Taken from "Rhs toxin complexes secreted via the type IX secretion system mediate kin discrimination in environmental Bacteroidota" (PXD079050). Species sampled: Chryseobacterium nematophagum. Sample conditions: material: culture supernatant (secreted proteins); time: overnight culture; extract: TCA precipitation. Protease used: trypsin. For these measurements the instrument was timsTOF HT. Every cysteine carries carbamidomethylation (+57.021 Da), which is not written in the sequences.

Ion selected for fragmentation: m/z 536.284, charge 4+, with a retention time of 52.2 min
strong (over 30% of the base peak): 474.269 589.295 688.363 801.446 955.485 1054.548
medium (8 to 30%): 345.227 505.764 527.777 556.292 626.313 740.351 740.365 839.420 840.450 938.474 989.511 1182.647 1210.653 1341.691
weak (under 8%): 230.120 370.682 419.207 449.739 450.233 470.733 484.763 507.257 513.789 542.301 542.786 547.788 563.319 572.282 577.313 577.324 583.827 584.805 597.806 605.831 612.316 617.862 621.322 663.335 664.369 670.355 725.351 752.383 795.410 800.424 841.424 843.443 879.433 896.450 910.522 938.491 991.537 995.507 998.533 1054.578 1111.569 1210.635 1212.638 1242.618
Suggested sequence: SKPKDDAVNVVGMLVDEAVR
P(correct): 90%
Not ruled out: n/a
Modified residues: none
Chemical formula: C91H156N26O31S
Calculated mass: 2141.1151 Da
Explained intensity: 64%
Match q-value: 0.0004
Measured neutral mass: 2141.107 Da
Order not fixed by the main ion series: S1-N9, A18-R20
Marked peaks:
345.227 → y3 +AVR
474.269 → y4 +E
589.295 → y5 +D
688.363 → y6 +V
801.446 → y7 +L
989.511 → y9 +GM
955.485 → b9
1054.548 → b10 +V
527.777 → b10++
577.313 → b11++ +V
1210.635 → b12 +G
605.831 → b12++
1341.691 → b13 +M
670.355 → y6-H2O
725.351 → b7-NH3
938.474 → b9-NH3
1182.647 → a12
626.313 → int(PKDDAV)